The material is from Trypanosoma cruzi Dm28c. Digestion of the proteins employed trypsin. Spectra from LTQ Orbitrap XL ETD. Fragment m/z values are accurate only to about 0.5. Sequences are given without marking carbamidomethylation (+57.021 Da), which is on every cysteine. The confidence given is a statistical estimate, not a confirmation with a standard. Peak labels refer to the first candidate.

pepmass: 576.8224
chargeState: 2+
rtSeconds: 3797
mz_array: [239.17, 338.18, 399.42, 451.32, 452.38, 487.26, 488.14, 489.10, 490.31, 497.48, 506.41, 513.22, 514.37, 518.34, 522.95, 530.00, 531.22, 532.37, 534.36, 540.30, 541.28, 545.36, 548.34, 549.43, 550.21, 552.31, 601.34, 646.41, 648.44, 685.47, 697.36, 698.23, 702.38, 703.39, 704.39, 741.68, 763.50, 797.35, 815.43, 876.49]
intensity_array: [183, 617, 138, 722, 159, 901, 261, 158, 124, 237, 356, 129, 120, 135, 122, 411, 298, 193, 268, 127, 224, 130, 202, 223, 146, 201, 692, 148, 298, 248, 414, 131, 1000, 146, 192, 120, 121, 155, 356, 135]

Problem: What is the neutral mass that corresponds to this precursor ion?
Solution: In daltons, 1151.630, from (m/z − 1.00728) × 2.

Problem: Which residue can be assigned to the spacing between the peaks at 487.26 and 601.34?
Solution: The distance between the peaks is 114.08, which fits the residue mass of asparagine (N), 114.04.

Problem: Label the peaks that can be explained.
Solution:
mz,ion
239.17,b2
338.18,b3
451.32,b4
452.38,b4 iso1
487.26,y4
488.14,y4 iso1
506.41,y9²⁺
534.36,b5-H2O
552.31,b5
601.34,y5
648.44,b6-H2O
702.38,y6
703.39,y6 iso1
763.50,b7
815.43,y7

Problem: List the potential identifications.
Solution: (+27.99)-LPVLTNPQSR
Certainty: 90%

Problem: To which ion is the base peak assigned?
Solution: m/z 702.38 = y6; the last 6 residues (TNPQSR), charge 1+.

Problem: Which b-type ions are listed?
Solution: b2, b3, b4, b5 and b7.

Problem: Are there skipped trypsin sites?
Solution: The peptide contains none.